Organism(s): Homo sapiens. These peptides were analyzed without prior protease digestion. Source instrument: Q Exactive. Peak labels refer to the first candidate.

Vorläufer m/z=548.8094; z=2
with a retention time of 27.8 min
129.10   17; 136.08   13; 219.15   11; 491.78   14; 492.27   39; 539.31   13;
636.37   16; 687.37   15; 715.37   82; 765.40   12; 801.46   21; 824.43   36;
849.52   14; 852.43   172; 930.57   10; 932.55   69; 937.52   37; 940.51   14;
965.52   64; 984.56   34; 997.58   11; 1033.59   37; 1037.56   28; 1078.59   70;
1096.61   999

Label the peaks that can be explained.
940.51 = y8, 539.31 = b4, 636.37 = b5, 765.40 = b6, 852.43 = b7, 965.52 = b8, 824.43 = a7, 937.52 = a8, 1096.61 = precursor

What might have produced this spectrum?
RPERPESLL
P(correct): 0.99
Close rivals: nothing close